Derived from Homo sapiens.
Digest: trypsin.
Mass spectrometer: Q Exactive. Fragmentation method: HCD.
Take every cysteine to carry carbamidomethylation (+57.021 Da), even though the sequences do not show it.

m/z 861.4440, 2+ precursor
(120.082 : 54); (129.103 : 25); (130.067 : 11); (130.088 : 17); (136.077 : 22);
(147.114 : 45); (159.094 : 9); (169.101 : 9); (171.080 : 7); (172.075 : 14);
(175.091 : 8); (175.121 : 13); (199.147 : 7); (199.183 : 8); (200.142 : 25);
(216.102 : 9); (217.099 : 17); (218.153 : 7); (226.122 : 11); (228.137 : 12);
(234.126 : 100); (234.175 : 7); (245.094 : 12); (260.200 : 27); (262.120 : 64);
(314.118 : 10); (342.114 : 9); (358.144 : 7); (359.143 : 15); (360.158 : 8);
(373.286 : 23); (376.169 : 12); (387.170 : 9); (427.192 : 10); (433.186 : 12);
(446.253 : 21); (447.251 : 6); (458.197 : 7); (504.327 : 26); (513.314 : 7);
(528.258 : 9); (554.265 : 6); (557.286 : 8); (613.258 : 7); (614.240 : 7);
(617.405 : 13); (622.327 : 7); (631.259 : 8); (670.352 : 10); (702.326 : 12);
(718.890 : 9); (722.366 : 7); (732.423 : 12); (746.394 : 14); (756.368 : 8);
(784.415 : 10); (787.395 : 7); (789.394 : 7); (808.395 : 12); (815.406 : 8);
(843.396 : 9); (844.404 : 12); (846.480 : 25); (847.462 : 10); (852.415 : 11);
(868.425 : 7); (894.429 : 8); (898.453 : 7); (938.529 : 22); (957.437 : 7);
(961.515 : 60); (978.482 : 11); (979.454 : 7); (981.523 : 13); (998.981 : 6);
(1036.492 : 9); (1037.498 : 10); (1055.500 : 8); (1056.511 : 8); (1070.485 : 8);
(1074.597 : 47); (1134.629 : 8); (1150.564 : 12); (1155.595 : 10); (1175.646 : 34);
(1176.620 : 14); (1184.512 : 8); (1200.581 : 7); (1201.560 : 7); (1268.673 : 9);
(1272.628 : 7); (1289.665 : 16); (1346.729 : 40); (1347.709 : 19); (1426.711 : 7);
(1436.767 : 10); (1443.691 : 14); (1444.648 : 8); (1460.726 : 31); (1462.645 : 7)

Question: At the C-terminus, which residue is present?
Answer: Lysine (K).

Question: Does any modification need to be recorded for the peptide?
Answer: No modification to report.

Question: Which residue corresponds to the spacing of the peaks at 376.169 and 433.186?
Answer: The gap comes to 57.017. The residue that fits is glycine (G), residue mass 57.021.

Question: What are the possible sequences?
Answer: NFNGNTLDNDIMLIK (very high)

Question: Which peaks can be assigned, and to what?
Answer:
147.114 y1
260.200 y2
373.286 y3
504.327 y4
617.405 y5
732.423 y6
846.480 y7
961.515 y8
1074.597 y9
1175.646 y10
1289.665 y11
1346.729 y12
1460.726 y13
262.120 b2
376.169 b3
433.186 b4
1462.645 b13
129.103 y1-H2O
130.088 y1-NH3
722.366 y13-NH3(2+)
245.094 b2-NH3
359.143 b3-NH3
631.259 b6-NH3
1444.648 b13-H2O
234.126 a2
852.415 p-H2O(2+)
216.102 NT internal
120.082 imm. F

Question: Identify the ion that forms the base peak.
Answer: The m/z 234.126 peak is a2, meaning the first 2 residues (NF), charge 1+, minus CO.